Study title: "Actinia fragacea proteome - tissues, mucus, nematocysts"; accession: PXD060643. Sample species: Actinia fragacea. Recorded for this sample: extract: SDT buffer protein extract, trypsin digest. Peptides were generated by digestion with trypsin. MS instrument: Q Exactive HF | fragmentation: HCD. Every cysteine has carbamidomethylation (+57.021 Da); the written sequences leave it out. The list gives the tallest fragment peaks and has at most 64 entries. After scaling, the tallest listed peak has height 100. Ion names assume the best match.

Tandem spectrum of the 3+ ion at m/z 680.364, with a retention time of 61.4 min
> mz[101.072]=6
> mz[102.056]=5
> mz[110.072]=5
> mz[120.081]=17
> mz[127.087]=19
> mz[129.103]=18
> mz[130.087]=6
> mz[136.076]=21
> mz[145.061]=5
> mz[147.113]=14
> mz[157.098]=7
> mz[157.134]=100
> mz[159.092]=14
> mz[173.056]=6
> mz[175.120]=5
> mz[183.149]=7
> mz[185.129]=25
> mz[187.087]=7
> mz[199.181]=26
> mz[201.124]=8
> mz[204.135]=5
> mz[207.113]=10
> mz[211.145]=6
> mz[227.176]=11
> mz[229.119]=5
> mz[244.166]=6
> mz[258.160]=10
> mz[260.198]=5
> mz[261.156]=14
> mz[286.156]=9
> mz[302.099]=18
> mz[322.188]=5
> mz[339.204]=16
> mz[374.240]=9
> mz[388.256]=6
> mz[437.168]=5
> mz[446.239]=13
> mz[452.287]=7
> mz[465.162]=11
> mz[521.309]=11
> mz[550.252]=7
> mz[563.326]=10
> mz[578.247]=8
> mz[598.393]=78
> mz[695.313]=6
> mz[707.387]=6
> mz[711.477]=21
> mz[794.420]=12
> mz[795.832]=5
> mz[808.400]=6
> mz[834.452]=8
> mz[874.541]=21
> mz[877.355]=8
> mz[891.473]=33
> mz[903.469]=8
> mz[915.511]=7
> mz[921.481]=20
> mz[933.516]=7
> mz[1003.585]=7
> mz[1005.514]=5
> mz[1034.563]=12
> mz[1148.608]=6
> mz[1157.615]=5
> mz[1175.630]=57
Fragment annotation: 147.113 y1; 261.156 y2; 374.240 y3; 521.309 y4; 707.387 y5; 794.420 y6; 891.473 y7; 446.239 y7²⁺; 1005.514 y8; 1175.630 y10; 227.176 b2; 921.481 b9; 1034.563 b10; 1148.608 b11; 129.103 y1-H2O; 130.087 y1-NH3; 1157.615 y10-H2O; 903.469 b9-H2O; 199.181 a2; 322.188 internal IAH; 110.072 immonium H; 120.081 immonium F; 159.092 immonium W
Ranked matches: {"IIIAHDNSGLNPSWFLNK": "99%"}
Modified residues: none | Chemical formula: C94H143N25O26 | Monoisotopic mass: 2038.0636 Da | Cleavages seen: 11 of 17 | Protein: Lipoxygenase homology domain-containing protein 1-like (LOC116296752, A0A6P8HWB2) | Location: 90-107